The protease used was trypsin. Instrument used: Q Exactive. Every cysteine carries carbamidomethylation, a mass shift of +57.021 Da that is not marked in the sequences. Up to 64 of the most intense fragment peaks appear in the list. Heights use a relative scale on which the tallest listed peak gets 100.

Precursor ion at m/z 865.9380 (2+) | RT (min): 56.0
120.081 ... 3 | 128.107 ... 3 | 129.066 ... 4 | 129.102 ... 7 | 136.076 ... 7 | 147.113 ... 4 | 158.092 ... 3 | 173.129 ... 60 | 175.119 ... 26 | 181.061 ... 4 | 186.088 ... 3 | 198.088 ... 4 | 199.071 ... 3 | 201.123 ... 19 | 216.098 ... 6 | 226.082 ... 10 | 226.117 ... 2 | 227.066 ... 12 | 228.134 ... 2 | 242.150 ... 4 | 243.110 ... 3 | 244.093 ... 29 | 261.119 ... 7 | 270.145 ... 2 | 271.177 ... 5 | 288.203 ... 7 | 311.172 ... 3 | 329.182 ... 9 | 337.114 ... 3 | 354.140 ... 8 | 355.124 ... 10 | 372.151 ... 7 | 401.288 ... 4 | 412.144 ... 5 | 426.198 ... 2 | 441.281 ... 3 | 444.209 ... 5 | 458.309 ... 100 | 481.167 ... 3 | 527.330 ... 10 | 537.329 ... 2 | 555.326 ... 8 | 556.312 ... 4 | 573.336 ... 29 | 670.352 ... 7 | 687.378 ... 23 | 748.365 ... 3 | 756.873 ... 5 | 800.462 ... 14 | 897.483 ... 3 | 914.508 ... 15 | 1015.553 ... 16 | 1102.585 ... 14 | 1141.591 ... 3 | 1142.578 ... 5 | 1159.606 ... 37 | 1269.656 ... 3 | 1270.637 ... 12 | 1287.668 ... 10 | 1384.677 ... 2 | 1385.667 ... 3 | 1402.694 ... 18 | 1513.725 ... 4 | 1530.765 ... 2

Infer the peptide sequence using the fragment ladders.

Precursor m/z 865.9380, charge 2+, neutral mass 1729.861 Da.

Here is the y series, read from the C-terminus and starting from water plus a proton (19.018):
y1 175.119: +156.101 = R
y2 288.203: +113.084 = L/I
y3 401.288: +113.085 = L/I
y4 458.309: +57.021 = G
y5 573.336: +115.027 = D
y6 687.378: +114.042 = N
y7 800.462: +113.084 = L/I
y8 914.508: +114.046 = N
y9 1015.553: +101.045 = T
y10 1102.585: +87.032 = S
y11 1159.606: +57.021 = G
y12 1287.668: +128.062 = Q
y13 1402.694: +115.026 = D
From the final y ion to the whole peptide (MH+): 328.17 = a gap of unknown composition

Take a proton (1.007) as the start and read the b series from the N-terminus:
b2 201.123: +200.116 = a gap that may be L/I + S, or T + V (this step gives no order)
b3 329.182: +128.059 = Q
b4 444.209: +115.027 = D

The steps fix [gap 200.116]QDQGSTNLNDGLLR, where a mass stands for residues that they leave open. L stands for leucine or isoleucine, which have the same mass.

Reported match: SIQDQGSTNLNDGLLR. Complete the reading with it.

200.116 = SI (calculated 200.116)
Calculated mass 1729.859 Da; observed 1729.861 Da.

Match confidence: 0.99
Peak labels:
m/z 158.092: y1-17
m/z 173.129: a2
m/z 175.119: y1
m/z 186.088: internal QG
m/z 198.088: internal TN-18
m/z 201.123: b2
m/z 216.098: internal TN
m/z 228.134: internal NL
m/z 242.150: internal IQ
m/z 244.093: internal QD
m/z 271.177: y2-17
m/z 288.203: y2
m/z 311.172: b3-18
m/z 329.182: b3
m/z 372.151: internal QDQ
m/z 401.288: y3
m/z 426.198: b4-18
m/z 441.281: y4-17
m/z 444.209: b4
m/z 458.309: y4
m/z 555.326: y5-18
m/z 556.312: y5-17
m/z 573.336: y5
m/z 670.352: y6-17
m/z 687.378: y6
m/z 756.873: y14-18(2+)
m/z 800.462: y7
m/z 897.483: y8-17
m/z 914.508: y8
m/z 1015.553: y9
m/z 1102.585: y10
m/z 1141.591: y11-18
m/z 1142.578: y11-17
m/z 1159.606: y11
m/z 1269.656: y12-18
m/z 1270.637: y12-17
m/z 1287.668: y12
m/z 1384.677: y13-18
m/z 1385.667: y13-17
m/z 1402.694: y13
m/z 1513.725: y14-17